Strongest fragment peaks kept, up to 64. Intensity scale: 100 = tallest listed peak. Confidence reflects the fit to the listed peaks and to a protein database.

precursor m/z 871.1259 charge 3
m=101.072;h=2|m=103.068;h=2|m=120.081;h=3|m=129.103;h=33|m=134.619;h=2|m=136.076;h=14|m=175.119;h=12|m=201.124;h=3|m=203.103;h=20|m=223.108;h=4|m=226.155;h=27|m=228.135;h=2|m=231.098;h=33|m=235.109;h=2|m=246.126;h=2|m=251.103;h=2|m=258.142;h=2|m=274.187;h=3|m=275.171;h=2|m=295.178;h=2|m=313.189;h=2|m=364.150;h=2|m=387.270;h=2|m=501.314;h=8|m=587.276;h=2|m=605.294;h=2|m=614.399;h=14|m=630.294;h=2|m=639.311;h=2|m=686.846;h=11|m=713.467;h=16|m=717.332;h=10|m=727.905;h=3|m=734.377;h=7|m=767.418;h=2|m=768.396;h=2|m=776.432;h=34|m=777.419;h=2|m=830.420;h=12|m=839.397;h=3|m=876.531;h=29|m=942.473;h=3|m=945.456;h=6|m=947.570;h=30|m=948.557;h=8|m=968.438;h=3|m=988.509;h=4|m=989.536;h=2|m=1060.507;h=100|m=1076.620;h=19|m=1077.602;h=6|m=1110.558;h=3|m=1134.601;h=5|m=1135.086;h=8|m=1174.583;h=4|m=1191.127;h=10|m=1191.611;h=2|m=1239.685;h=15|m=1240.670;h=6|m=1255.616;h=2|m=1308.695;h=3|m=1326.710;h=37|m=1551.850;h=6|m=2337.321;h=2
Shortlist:
1. TEISFRPNDPKSYEAYVLNIVR (99%)
PTMs: none | Precursor error: +4.5 ppm | Bonds covered: 16 of 21 | Protein's organism: Homo sapiens | Measured neutral mass: 2610.356 Da | Order taken from the database: T1-E2, S4-R6, P7-D9
Matched peaks:
b9: 1060.51
y11: 1326.71
y13++: 776.43
b2: 231.10
y8: 947.57
y7: 876.53
int PK: 226.16
a2: 203.10
y9: 1076.62
y6: 713.47
y10: 1239.69
y5: 614.40
Imm-Y: 136.08
y1: 175.12
b12++: 686.85
y20++: 1191.13
y4: 501.31
b6: 734.38
y13: 1551.85
y19++: 1134.60
int SY-CO: 223.11
y2: 274.19
y12++: 727.91
Imm-F: 120.08
int IS: 201.12
y11-H2O: 1308.70
int PKS: 313.19
int SY: 251.10
y13-H2O++: 767.42
int PKS-H2O: 295.18
int PKSYE: 605.29
int LN: 228.14
int YEA: 364.15
y3: 387.27
int SF: 235.11
int PNDPKS: 639.31

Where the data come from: Origin (species): Homo sapiens. The sample: run type: fraction series; material: kidney cortex biopsy, pooled; fraction: gel slice 13. The sample was digested using trypsin. The spectra were recorded on Q Exactive HF.